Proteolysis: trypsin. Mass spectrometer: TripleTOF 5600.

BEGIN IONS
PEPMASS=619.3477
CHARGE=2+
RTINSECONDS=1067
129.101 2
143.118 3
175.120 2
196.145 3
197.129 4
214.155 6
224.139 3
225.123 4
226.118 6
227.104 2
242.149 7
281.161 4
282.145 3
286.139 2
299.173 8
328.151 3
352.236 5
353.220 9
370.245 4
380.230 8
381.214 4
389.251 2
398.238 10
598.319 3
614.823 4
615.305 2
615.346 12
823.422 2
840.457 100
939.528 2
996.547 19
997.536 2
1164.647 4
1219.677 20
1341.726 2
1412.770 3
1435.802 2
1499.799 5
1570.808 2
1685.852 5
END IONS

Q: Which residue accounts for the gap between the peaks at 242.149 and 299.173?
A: The gap equals 57.024 and corresponds to glycine (G), which has a residue mass of 57.021.

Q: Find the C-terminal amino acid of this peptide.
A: R (arginine).

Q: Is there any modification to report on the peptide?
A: No, nothing to report.

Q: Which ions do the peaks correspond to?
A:
  175.12 y1
  389.25 y3
  615.35 y5
  840.46 y7
  939.53 y8
  996.55 y9
  242.15 b2
  299.17 b3
  398.24 b4
  598.32 y5-NH3
  823.42 y7-NH3
  224.14 b2-H2O
  225.12 b2-NH3
  281.16 b3-H2O
  282.15 b3-NH3
  380.23 b4-H2O
  381.21 b4-NH3
  214.16 a2
  370.25 a4
  197.13 int VP
  226.12 int PQ
  227.10 int PE
  328.15 int PET

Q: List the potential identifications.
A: QLGVPQPETLR
Confidence: very high

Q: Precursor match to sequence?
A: Error in ppm: -1.4 (calculated m/z 619.3486).

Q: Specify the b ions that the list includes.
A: b2, b3 and b4.

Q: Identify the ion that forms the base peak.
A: m/z 840.457 represents y7, namely the last 7 residues (PQPETLR), charge 1+.